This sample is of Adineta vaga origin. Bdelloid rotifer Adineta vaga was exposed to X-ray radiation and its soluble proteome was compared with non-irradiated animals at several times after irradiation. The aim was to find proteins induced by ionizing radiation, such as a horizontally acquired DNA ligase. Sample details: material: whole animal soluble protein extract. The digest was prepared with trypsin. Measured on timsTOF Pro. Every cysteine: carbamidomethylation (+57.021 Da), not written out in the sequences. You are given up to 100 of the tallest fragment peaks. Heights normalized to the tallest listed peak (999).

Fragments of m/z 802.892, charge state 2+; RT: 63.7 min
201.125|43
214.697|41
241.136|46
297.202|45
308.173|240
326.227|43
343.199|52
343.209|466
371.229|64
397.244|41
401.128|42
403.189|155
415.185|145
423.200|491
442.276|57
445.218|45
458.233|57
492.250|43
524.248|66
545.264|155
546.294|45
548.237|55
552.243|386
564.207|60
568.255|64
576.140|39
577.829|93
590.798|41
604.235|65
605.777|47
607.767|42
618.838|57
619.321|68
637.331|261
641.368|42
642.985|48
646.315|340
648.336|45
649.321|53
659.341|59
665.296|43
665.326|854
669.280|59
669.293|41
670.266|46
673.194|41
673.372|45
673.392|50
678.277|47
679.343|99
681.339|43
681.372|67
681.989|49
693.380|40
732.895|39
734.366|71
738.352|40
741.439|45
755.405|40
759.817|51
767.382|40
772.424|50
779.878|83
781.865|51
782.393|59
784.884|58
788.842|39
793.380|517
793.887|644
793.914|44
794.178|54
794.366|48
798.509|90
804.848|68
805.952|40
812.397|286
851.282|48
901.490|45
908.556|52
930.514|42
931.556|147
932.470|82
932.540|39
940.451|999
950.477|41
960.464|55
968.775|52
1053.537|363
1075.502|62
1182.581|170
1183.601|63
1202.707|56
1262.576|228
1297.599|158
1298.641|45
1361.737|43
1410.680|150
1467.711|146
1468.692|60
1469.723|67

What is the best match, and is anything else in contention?
HGLDEIFFTSDAPR
Confidence: very strong, 99%
Next best: none

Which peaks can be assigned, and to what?
b_3 (308.173); y_3 (343.209); int GLDE (415.185); b_4 (423.200); y_4 (458.233); a_5 (524.248); y_5 (545.264); b_5 (552.243); a_6 (637.331); y_6 (646.315); b_6 (665.326); y_13++ (734.366); y_7 (793.380); prec-H2O++ (793.887); prec-NH3++ (794.366); b_7 (812.397); y_8 (940.451); y_9 (1053.537); y_10 (1182.581); b_11 (1262.576); y_11 (1297.599); y_12 (1410.680); y_13 (1467.711)

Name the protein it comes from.
Beta-galactosidase (XAT740_LOCUS45206, A0A815Z1S4, Adineta ricciae), residues 322 to 335; it is shared, with other genes numbering 2.

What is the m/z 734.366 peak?
m/z 734.366 is identified as y_13++, representing the last 13 residues (GLDEIFFTSDAPR), charge 2+.

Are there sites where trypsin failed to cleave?
It has none.

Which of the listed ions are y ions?
y3, y4, y5, y6, y7, y8, y9, y10, y11, y12 and y13.